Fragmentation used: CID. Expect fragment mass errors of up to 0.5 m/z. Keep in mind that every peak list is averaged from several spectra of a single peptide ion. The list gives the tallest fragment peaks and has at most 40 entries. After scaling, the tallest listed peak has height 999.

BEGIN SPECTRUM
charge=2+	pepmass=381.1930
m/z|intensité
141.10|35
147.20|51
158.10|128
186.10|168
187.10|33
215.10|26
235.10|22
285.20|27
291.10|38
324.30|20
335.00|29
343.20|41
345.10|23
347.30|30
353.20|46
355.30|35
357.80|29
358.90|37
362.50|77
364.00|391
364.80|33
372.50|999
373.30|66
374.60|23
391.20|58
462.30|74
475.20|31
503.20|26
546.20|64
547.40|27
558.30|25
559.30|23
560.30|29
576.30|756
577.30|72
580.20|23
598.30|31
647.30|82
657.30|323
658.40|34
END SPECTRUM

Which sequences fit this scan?
NANDSLK
P(correct): 0.99
Other candidates: -

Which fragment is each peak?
[(372.50, "prec-H2O 2+"), (576.30, "y5"), (186.10, "b2"), (158.10, "a2"), (647.30, "y6"), (462.30, "y4"), (577.30, "y5 isotope"), (147.20, "y1"), (598.30, "b6-NH3"), (347.30, "y3"), (558.30, "y5-H2O")]

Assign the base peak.
Peak m/z 372.50 -> prec-H2O 2+: the whole peptide after loss of water.